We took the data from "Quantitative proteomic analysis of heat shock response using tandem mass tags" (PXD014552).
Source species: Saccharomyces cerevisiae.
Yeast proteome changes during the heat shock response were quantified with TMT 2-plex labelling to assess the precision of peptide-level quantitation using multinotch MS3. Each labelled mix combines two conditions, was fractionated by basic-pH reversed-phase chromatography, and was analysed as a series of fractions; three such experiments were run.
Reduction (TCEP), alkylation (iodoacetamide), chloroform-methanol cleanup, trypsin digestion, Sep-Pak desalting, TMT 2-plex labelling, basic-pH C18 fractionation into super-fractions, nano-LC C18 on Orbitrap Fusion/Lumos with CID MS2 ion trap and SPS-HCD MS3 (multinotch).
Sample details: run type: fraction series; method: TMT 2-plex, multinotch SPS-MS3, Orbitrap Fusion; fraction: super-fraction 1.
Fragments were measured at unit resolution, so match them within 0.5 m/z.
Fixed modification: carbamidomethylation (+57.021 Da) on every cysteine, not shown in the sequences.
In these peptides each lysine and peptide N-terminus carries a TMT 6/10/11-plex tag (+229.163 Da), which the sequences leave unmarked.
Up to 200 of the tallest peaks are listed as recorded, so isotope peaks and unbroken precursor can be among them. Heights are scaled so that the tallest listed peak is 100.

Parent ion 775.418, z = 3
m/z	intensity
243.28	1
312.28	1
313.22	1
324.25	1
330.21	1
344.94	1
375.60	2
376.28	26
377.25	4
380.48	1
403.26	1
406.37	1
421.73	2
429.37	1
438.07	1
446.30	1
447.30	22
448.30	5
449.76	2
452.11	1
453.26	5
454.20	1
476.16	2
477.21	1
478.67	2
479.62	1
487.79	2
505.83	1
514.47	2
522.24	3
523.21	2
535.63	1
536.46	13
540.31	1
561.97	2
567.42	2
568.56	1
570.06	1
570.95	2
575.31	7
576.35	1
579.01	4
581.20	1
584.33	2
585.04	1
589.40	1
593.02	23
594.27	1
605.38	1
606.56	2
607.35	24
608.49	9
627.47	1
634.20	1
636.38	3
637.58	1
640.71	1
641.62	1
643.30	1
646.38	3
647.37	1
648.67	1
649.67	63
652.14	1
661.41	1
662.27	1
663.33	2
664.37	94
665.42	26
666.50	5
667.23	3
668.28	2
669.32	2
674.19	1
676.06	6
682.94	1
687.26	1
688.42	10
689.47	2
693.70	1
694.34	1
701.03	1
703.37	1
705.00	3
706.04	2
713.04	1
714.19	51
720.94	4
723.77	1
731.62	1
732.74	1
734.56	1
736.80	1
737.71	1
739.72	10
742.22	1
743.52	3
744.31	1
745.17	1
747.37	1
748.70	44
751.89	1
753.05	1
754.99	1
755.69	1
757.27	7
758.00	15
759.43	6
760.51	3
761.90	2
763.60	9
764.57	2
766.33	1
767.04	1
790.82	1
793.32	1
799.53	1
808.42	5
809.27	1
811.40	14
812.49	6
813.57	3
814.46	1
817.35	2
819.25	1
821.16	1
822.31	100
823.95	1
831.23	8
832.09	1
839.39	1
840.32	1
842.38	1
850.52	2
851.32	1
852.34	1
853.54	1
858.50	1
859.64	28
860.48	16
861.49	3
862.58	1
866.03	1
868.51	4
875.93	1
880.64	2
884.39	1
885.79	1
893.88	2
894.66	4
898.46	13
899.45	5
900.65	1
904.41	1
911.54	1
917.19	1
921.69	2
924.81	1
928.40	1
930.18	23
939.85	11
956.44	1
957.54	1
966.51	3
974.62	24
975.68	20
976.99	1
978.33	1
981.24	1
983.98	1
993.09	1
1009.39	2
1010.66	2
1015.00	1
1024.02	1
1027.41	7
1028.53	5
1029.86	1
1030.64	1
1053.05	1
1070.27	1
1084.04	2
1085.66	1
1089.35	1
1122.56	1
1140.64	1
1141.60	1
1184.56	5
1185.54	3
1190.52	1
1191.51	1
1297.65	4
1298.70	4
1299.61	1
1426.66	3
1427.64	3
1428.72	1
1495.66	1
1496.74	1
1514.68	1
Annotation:
mz,ion
376.28,y1
447.30,y2
607.35,y3
664.37,y4
811.40,y5
898.46,y6
1027.41,y7
570.95,y8 2+
676.06,y10 2+
575.31,b3
688.42,b4
759.43,b5
974.62,b7
536.46,b8 2+
1184.56,b9
593.02,b9 2+
1297.65,b10
649.67,b10 2+
1426.66,b11
714.19,b11 2+
859.64,b14 2+
939.85,b15 2+
646.38,y4-H2O
705.00,b11-H2O 2+
748.70,b12-H2O 2+
822.31,b13-H2O 2+
377.25,y1 M+1
576.35,b3 M+1
608.49,y3 M+1
647.37,y4-H2O M+1
665.42,y4 M+1
689.47,b4 M+1
760.51,b5 M+1
812.49,y5 M+1
899.45,y6 M+1
1028.53,y7 M+1
1185.54,b9 M+1
1298.70,b10 M+1
1427.64,b11 M+1
Best hit: DMVLATNPLLESFGCAK (prob. 99%)
Mods: only the fixed ones
Share of listed intensity explained: 69%
Precursor neutral mass: 2323.232 Da